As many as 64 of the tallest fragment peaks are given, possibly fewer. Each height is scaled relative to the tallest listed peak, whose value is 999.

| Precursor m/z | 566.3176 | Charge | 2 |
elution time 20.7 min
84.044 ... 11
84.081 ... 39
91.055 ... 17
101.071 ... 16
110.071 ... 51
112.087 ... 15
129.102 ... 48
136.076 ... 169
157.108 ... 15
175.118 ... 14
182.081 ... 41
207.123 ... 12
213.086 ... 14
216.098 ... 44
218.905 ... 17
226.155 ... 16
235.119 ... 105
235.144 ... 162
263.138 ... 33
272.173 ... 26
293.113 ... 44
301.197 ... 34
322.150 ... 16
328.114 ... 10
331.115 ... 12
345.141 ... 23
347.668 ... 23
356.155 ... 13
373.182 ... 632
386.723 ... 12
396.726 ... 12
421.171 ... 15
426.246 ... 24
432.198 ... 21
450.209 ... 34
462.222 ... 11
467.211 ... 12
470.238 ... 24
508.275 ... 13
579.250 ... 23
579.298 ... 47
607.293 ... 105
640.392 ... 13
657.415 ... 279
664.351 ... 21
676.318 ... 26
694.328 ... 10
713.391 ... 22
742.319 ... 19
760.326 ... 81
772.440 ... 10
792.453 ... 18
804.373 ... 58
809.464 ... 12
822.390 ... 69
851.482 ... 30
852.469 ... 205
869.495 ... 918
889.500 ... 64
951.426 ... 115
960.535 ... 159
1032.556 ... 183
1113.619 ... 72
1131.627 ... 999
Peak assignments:
175.118	y1
272.173	y2
657.415	y5
772.440	y6
386.723	y6++
869.495	y7
1032.556	y8
263.138	b2
157.108	y1-H2O
640.392	y5-NH3
851.482	y7-H2O
852.469	y7-NH3
426.246	y7-H2O++
235.144	a2
1131.627	precursor
84.081	immonium K-NH3
112.087	immonium R-NH3
136.076	immonium Y
Assignment: VYPDKTRPR
Posterior probability: 0.99
Modified residues: none
Molecular formula: C50H82N16O14
Calculated monoisotopic mass: 1130.6196 Da
Error: +0.9 ppm
Bonds covered: 6 of 8
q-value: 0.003
Taxon: Homo sapiens

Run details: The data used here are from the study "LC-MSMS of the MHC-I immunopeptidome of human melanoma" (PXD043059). The biological source of the sample is Homo sapiens. Sample details: extract: MHC class I immunoprecipitated peptides. The samples were not digested with a protease. Note that the instrument was orbitrap.